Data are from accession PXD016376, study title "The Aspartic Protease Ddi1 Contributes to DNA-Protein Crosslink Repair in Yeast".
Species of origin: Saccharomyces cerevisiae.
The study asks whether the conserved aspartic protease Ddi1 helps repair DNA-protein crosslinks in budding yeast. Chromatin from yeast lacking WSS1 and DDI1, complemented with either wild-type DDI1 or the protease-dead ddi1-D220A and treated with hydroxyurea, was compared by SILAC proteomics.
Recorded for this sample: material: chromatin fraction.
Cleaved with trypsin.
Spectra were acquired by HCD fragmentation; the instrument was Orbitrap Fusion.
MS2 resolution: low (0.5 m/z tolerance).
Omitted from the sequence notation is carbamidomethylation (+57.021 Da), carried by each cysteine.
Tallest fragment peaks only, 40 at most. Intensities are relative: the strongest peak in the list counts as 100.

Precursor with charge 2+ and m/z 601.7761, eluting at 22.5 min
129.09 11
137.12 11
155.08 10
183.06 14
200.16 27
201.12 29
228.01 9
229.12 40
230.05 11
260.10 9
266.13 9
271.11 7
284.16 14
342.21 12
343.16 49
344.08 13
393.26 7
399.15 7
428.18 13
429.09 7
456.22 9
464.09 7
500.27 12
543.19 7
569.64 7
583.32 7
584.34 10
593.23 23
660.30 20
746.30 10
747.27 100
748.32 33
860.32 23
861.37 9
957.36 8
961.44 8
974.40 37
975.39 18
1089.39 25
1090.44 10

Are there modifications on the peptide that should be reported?
Yes, it carries a heavy SILAC label on K10.

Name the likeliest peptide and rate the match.
LDNISCTDEK(+8.01) [99%]

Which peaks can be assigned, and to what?
137.12 [y1-H2O+] | 155.08 [y1+] | 201.12 [a2+] | 229.12 [b2+] | 266.13 [y2-H2O+] | 284.16 [y2+] | 343.16 [b3+] | 399.15 [y3+] | 428.18 [a4+] | 456.22 [b4+] | 500.27 [y4+] | 543.19 [b5+] | 660.30 [y5+] | 747.27 [y6+] | 748.32 [y6+ isotope] | 860.32 [y7+] | 861.37 [y7+ isotope] | 957.36 [y8-NH3+] | 974.40 [y8+] | 975.39 [y8+ isotope] | 1089.39 [y9+] | 1090.44 [y9+ isotope]

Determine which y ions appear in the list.
y1, y2, y3, y4, y5, y6, y7, y8 and y9.